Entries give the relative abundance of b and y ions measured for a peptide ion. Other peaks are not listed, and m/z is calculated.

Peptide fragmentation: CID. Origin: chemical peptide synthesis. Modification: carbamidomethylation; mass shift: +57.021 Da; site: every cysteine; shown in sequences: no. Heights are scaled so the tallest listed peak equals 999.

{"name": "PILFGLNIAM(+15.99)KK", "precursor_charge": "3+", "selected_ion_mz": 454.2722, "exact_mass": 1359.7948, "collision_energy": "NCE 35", "peaks": [
  {"Mz": 211.1441, "y": 70, "ann": "b2"},
  {"Mz": 303.6858, "y": 20, "ann": "y5²⁺"},
  {"Mz": 324.2282, "y": 20, "ann": "b3"},
  {"Mz": 360.7073, "y": 40, "ann": "y6²⁺"},
  {"Mz": 422.2432, "y": 10, "ann": "y3"},
  {"Mz": 445.7600, "y": 50, "ann": "y8²⁺"},
  {"Mz": 493.2803, "y": 80, "ann": "y4"},
  {"Mz": 519.2943, "y": 100, "ann": "y9²⁺"},
  {"Mz": 528.3181, "y": 40, "ann": "b5"},
  {"Mz": 575.8363, "y": 999, "ann": "y10²⁺"},
  {"Mz": 606.3643, "y": 30, "ann": "y5"},
  {"Mz": 632.3783, "y": 180, "ann": "y11²⁺"},
  {"Mz": 641.4021, "y": 30, "ann": "b6"},
  {"Mz": 720.4073, "y": 20, "ann": "y6"},
  {"Mz": 755.4450, "y": 30, "ann": "b7"}
]}

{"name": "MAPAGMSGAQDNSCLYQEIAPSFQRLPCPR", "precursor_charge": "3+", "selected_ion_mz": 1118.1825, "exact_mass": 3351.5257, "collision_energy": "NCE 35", "peaks": [
  {"Mz": 629.3297, "y": 571, "ann": "y10²⁺"},
  {"Mz": 664.8483, "y": 714, "ann": "y11²⁺"},
  {"Mz": 931.4725, "y": 285, "ann": "y15²⁺"},
  {"Mz": 1168.5674, "y": 428, "ann": "y19²⁺"},
  {"Mz": 1226.0808, "y": 571, "ann": "y20²⁺"},
  {"Mz": 1325.6287, "y": 285, "ann": "y22²⁺"},
  {"Mz": 1354.1394, "y": 714, "ann": "y23²⁺"},
  {"Mz": 1356.1041, "y": 285, "ann": "b25²⁺"},
  {"Mz": 1397.6554, "y": 999, "ann": "y24²⁺"},
  {"Mz": 1463.1757, "y": 285, "ann": "y25²⁺"},
  {"Mz": 1491.6025, "y": 428, "ann": "b15"}
]}

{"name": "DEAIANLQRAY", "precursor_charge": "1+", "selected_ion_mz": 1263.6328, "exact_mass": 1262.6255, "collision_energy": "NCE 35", "peaks": [
  {"Mz": 650.3621, "y": 20, "ann": "y5"},
  {"Mz": 727.3621, "y": 30, "ann": "b7"},
  {"Mz": 764.4050, "y": 20, "ann": "y6"},
  {"Mz": 835.4421, "y": 20, "ann": "y7"},
  {"Mz": 948.5261, "y": 20, "ann": "y8"},
  {"Mz": 1011.5218, "y": 160, "ann": "b9"},
  {"Mz": 1019.5632, "y": 400, "ann": "y9"},
  {"Mz": 1082.5588, "y": 90, "ann": "b10"},
  {"Mz": 1148.6058, "y": 999, "ann": "y10"}
]}

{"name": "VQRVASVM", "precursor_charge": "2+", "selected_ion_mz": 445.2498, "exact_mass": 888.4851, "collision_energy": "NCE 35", "peaks": [
  {"Mz": 150.0583, "y": 340, "ann": "y1"},
  {"Mz": 228.1343, "y": 70, "ann": "b2"},
  {"Mz": 249.1267, "y": 150, "ann": "y2"},
  {"Mz": 321.1901, "y": 90, "ann": "b6²⁺"},
  {"Mz": 336.1588, "y": 110, "ann": "y3"},
  {"Mz": 370.7243, "y": 420, "ann": "b7²⁺"},
  {"Mz": 384.2354, "y": 110, "ann": "b3"},
  {"Mz": 395.7156, "y": 120, "ann": "y7²⁺"},
  {"Mz": 407.1959, "y": 70, "ann": "y4"},
  {"Mz": 483.3038, "y": 100, "ann": "b4"},
  {"Mz": 506.2643, "y": 60, "ann": "y5"},
  {"Mz": 554.3409, "y": 350, "ann": "b5"},
  {"Mz": 641.3729, "y": 320, "ann": "b6"},
  {"Mz": 662.3654, "y": 190, "ann": "y6"},
  {"Mz": 740.4413, "y": 999, "ann": "b7"},
  {"Mz": 790.4240, "y": 30, "ann": "y7"}
]}

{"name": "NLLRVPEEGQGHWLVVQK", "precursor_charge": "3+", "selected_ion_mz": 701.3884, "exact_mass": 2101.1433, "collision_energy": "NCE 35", "peaks": [
  {"Mz": 228.1343, "y": 30, "ann": "b2"},
  {"Mz": 275.1714, "y": 40, "ann": "y2"},
  {"Mz": 293.6998, "y": 20, "ann": "y5²⁺"},
  {"Mz": 341.2183, "y": 20, "ann": "b3"},
  {"Mz": 374.2398, "y": 100, "ann": "y3"},
  {"Mz": 455.2689, "y": 110, "ann": "y7²⁺"},
  {"Mz": 473.3082, "y": 80, "ann": "y4"},
  {"Mz": 476.2665, "y": 10, "ann": "b8²⁺"},
  {"Mz": 483.7796, "y": 50, "ann": "y8²⁺"},
  {"Mz": 497.3195, "y": 80, "ann": "b4"},
  {"Mz": 547.8089, "y": 30, "ann": "y9²⁺"},
  {"Mz": 568.8066, "y": 40, "ann": "b10²⁺"},
  {"Mz": 576.3196, "y": 190, "ann": "y10²⁺"},
  {"Mz": 586.3923, "y": 150, "ann": "y5"},
  {"Mz": 596.3879, "y": 130, "ann": "b5"},
  {"Mz": 597.3173, "y": 100, "ann": "b11²⁺"},
  {"Mz": 640.8409, "y": 140, "ann": "y11²⁺"},
  {"Mz": 665.8467, "y": 320, "ann": "b12²⁺"},
  {"Mz": 693.4406, "y": 220, "ann": "b6"},
  {"Mz": 753.8886, "y": 120, "ann": "y13²⁺"},
  {"Mz": 758.8864, "y": 270, "ann": "b13²⁺"},
  {"Mz": 772.4716, "y": 280, "ann": "y6"},
  {"Mz": 803.4229, "y": 60, "ann": "y14²⁺"},
  {"Mz": 815.4285, "y": 659, "ann": "b14²⁺"},
  {"Mz": 822.4832, "y": 150, "ann": "b7"},
  {"Mz": 864.9626, "y": 999, "ann": "b15²⁺"},
  {"Mz": 881.4734, "y": 50, "ann": "y15²⁺"},
  {"Mz": 909.5305, "y": 100, "ann": "y7"},
  {"Mz": 914.4968, "y": 629, "ann": "b16²⁺"},
  {"Mz": 938.0154, "y": 250, "ann": "y16²⁺"},
  {"Mz": 951.5258, "y": 190, "ann": "b8"},
  {"Mz": 966.5519, "y": 120, "ann": "y8"},
  {"Mz": 978.5261, "y": 490, "ann": "b17²⁺"},
  {"Mz": 994.5574, "y": 30, "ann": "y17²⁺"},
  {"Mz": 1008.5472, "y": 40, "ann": "b9"},
  {"Mz": 1094.6106, "y": 20, "ann": "y9"},
  {"Mz": 1136.6058, "y": 80, "ann": "b10"},
  {"Mz": 1151.6320, "y": 20, "ann": "y10"},
  {"Mz": 1193.6273, "y": 100, "ann": "b11"},
  {"Mz": 1330.6863, "y": 30, "ann": "b12"}
]}

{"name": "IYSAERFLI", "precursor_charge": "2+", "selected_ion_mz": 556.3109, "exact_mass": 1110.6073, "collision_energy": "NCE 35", "peaks": [
  {"Mz": 245.1860, "y": 60, "ann": "y2"},
  {"Mz": 277.1547, "y": 310, "ann": "b2"},
  {"Mz": 364.1867, "y": 60, "ann": "b3"},
  {"Mz": 392.2544, "y": 20, "ann": "y3"},
  {"Mz": 418.2372, "y": 20, "ann": "y7²⁺"},
  {"Mz": 434.2216, "y": 110, "ann": "b7²⁺"},
  {"Mz": 435.2238, "y": 20, "ann": "b4"},
  {"Mz": 490.7636, "y": 809, "ann": "b8²⁺"},
  {"Mz": 499.7689, "y": 80, "ann": "y8²⁺"},
  {"Mz": 548.3555, "y": 460, "ann": "y4"},
  {"Mz": 677.3981, "y": 110, "ann": "y5"},
  {"Mz": 720.3675, "y": 70, "ann": "b6"},
  {"Mz": 748.4352, "y": 110, "ann": "y6"},
  {"Mz": 835.4672, "y": 999, "ann": "y7"},
  {"Mz": 867.4359, "y": 200, "ann": "b7"},
  {"Mz": 980.5200, "y": 250, "ann": "b8"},
  {"Mz": 998.5306, "y": 50, "ann": "y8"}
]}

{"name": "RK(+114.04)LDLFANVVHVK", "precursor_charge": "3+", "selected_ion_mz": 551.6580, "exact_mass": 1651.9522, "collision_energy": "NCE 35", "peaks": [
  {"Mz": 241.6579, "y": 40, "ann": "y4²⁺"},
  {"Mz": 246.1812, "y": 130, "ann": "y2"},
  {"Mz": 256.6688, "y": 20, "ann": "b3²⁺"},
  {"Mz": 291.1921, "y": 40, "ann": "y5²⁺"},
  {"Mz": 314.1823, "y": 10, "ann": "b4²⁺"},
  {"Mz": 348.2136, "y": 150, "ann": "y6²⁺"},
  {"Mz": 370.7243, "y": 160, "ann": "b5²⁺"},
  {"Mz": 383.2401, "y": 170, "ann": "y3"},
  {"Mz": 383.7321, "y": 280, "ann": "y7²⁺"},
  {"Mz": 399.2463, "y": 80, "ann": "b2"},
  {"Mz": 444.2585, "y": 360, "ann": "b6²⁺"},
  {"Mz": 457.2664, "y": 639, "ann": "y8²⁺"},
  {"Mz": 479.7771, "y": 569, "ann": "b7²⁺"},
  {"Mz": 482.3085, "y": 749, "ann": "y4"},
  {"Mz": 512.3303, "y": 80, "ann": "b3"},
  {"Mz": 513.8083, "y": 629, "ann": "y9²⁺"},
  {"Mz": 536.7985, "y": 559, "ann": "b8²⁺"},
  {"Mz": 571.3218, "y": 999, "ann": "y10²⁺"},
  {"Mz": 581.3770, "y": 350, "ann": "y5"},
  {"Mz": 586.3328, "y": 649, "ann": "b9²⁺"},
  {"Mz": 627.3573, "y": 320, "ann": "b4"},
  {"Mz": 635.8669, "y": 130, "ann": "b10²⁺"},
  {"Mz": 695.4199, "y": 959, "ann": "y6"},
  {"Mz": 704.3964, "y": 430, "ann": "b11²⁺"},
  {"Mz": 740.4413, "y": 380, "ann": "b5"},
  {"Mz": 748.9328, "y": 130, "ann": "y12²⁺"},
  {"Mz": 753.9306, "y": 529, "ann": "b12²⁺"},
  {"Mz": 766.4570, "y": 659, "ann": "y7"},
  {"Mz": 887.5098, "y": 190, "ann": "b6"},
  {"Mz": 913.5254, "y": 150, "ann": "y8"},
  {"Mz": 958.5469, "y": 90, "ann": "b7"},
  {"Mz": 1270.7267, "y": 10, "ann": "b10"}
]}

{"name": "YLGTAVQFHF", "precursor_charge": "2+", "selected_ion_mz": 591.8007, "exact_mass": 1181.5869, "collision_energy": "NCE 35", "peaks": [
  {"Mz": 277.1547, "y": 220, "ann": "b2"},
  {"Mz": 303.1452, "y": 30, "ann": "y2"},
  {"Mz": 334.1761, "y": 40, "ann": "b3"},
  {"Mz": 435.2238, "y": 70, "ann": "b4"},
  {"Mz": 450.2136, "y": 70, "ann": "y3"},
  {"Mz": 453.7271, "y": 20, "ann": "y8²⁺"},
  {"Mz": 506.2609, "y": 90, "ann": "b5"},
  {"Mz": 509.2613, "y": 60, "ann": "b9²⁺"},
  {"Mz": 510.2691, "y": 40, "ann": "y9²⁺"},
  {"Mz": 578.2722, "y": 130, "ann": "y4"},
  {"Mz": 605.3293, "y": 40, "ann": "b6"},
  {"Mz": 677.3406, "y": 260, "ann": "y5"},
  {"Mz": 733.3879, "y": 30, "ann": "b7"},
  {"Mz": 748.3777, "y": 230, "ann": "y6"},
  {"Mz": 849.4254, "y": 90, "ann": "y7"},
  {"Mz": 880.4564, "y": 10, "ann": "b8"},
  {"Mz": 906.4468, "y": 999, "ann": "y8"},
  {"Mz": 1019.5309, "y": 30, "ann": "y9"}
]}

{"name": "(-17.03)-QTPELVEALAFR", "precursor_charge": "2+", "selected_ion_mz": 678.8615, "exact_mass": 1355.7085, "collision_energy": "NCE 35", "peaks": [
  {"Mz": 322.1874, "y": 230, "ann": "y2"},
  {"Mz": 393.2245, "y": 420, "ann": "y3"},
  {"Mz": 439.1823, "y": 100, "ann": "b4"},
  {"Mz": 506.3085, "y": 140, "ann": "y4"},
  {"Mz": 524.2953, "y": 20, "ann": "y9²⁺"},
  {"Mz": 552.2664, "y": 280, "ann": "b5"},
  {"Mz": 572.8217, "y": 470, "ann": "y10²⁺"},
  {"Mz": 577.3456, "y": 190, "ann": "y5"},
  {"Mz": 623.3455, "y": 60, "ann": "y11²⁺"},
  {"Mz": 651.3348, "y": 709, "ann": "b6"},
  {"Mz": 706.3882, "y": 999, "ann": "y6"},
  {"Mz": 780.3774, "y": 110, "ann": "b7"},
  {"Mz": 805.4567, "y": 230, "ann": "y7"},
  {"Mz": 851.4146, "y": 180, "ann": "b8"},
  {"Mz": 918.5407, "y": 40, "ann": "y8"},
  {"Mz": 964.4986, "y": 340, "ann": "b9"},
  {"Mz": 1035.5356, "y": 260, "ann": "b10"},
  {"Mz": 1182.6041, "y": 70, "ann": "b11"}
]}

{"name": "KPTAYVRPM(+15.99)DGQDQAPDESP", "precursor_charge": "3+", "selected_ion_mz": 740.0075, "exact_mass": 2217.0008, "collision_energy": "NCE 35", "peaks": [
  {"Mz": 544.2249, "y": 160, "ann": "y5"},
  {"Mz": 588.2975, "y": 30, "ann": "b10²⁺"},
  {"Mz": 615.2620, "y": 50, "ann": "y6"},
  {"Mz": 616.8082, "y": 10, "ann": "b11²⁺"},
  {"Mz": 680.8375, "y": 30, "ann": "b12²⁺"},
  {"Mz": 802.3803, "y": 180, "ann": "b14²⁺"},
  {"Mz": 829.3597, "y": 40, "ann": "y15²⁺"},
  {"Mz": 837.8989, "y": 999, "ann": "b15²⁺"},
  {"Mz": 858.3476, "y": 10, "ann": "y8"},
  {"Mz": 886.4252, "y": 20, "ann": "b16²⁺"},
  {"Mz": 943.9387, "y": 60, "ann": "b17²⁺"},
  {"Mz": 1008.4600, "y": 460, "ann": "b18²⁺"},
  {"Mz": 1043.4276, "y": 110, "ann": "y10"},
  {"Mz": 1045.4602, "y": 10, "ann": "y19²⁺"},
  {"Mz": 1051.9761, "y": 799, "ann": "b19²⁺"}
]}

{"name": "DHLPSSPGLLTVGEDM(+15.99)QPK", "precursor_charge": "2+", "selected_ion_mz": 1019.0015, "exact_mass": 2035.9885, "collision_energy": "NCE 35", "peaks": [
  {"Mz": 366.1772, "y": 260, "ann": "b3"},
  {"Mz": 463.2299, "y": 20, "ann": "b4"},
  {"Mz": 519.2595, "y": 90, "ann": "y4"},
  {"Mz": 550.2620, "y": 10, "ann": "b5"},
  {"Mz": 559.7957, "y": 20, "ann": "b11²⁺"},
  {"Mz": 567.2790, "y": 20, "ann": "y10²⁺"},
  {"Mz": 609.3299, "y": 10, "ann": "b12²⁺"},
  {"Mz": 623.8210, "y": 10, "ann": "y11²⁺"},
  {"Mz": 634.2865, "y": 130, "ann": "y5"},
  {"Mz": 637.2940, "y": 90, "ann": "b6"},
  {"Mz": 652.3317, "y": 80, "ann": "y12²⁺"},
  {"Mz": 700.8582, "y": 170, "ann": "y13²⁺"},
  {"Mz": 702.3619, "y": 70, "ann": "b14²⁺"},
  {"Mz": 734.3468, "y": 10, "ann": "b7"},
  {"Mz": 744.3741, "y": 60, "ann": "y14²⁺"},
  {"Mz": 759.8754, "y": 40, "ann": "b15²⁺"},
  {"Mz": 763.3291, "y": 30, "ann": "y6"},
  {"Mz": 787.8901, "y": 30, "ann": "y15²⁺"},
  {"Mz": 791.3682, "y": 40, "ann": "b8"},
  {"Mz": 820.3505, "y": 280, "ann": "y7"},
  {"Mz": 833.3931, "y": 50, "ann": "b16²⁺"},
  {"Mz": 836.4166, "y": 280, "ann": "y16²⁺"},
  {"Mz": 892.9586, "y": 330, "ann": "y17²⁺"},
  {"Mz": 897.4224, "y": 70, "ann": "b17²⁺"},
  {"Mz": 904.4523, "y": 450, "ann": "b9"},
  {"Mz": 919.4189, "y": 110, "ann": "y8"},
  {"Mz": 945.9487, "y": 40, "ann": "b18²⁺"},
  {"Mz": 961.4880, "y": 160, "ann": "y18²⁺"},
  {"Mz": 1118.5841, "y": 20, "ann": "b11"},
  {"Mz": 1133.5507, "y": 110, "ann": "y10"},
  {"Mz": 1217.6525, "y": 140, "ann": "b12"},
  {"Mz": 1246.6348, "y": 10, "ann": "y11"},
  {"Mz": 1274.6740, "y": 60, "ann": "b13"},
  {"Mz": 1303.6562, "y": 50, "ann": "y12"},
  {"Mz": 1400.7090, "y": 589, "ann": "y13"},
  {"Mz": 1403.7166, "y": 50, "ann": "b14"},
  {"Mz": 1487.7410, "y": 80, "ann": "y14"},
  {"Mz": 1518.7434, "y": 110, "ann": "b15"},
  {"Mz": 1574.7731, "y": 70, "ann": "y15"},
  {"Mz": 1665.7788, "y": 20, "ann": "b16"},
  {"Mz": 1671.8258, "y": 999, "ann": "y16"},
  {"Mz": 1784.9099, "y": 60, "ann": "y17"},
  {"Mz": 1793.8374, "y": 40, "ann": "b17"},
  {"Mz": 1890.8903, "y": 20, "ann": "b18"}
]}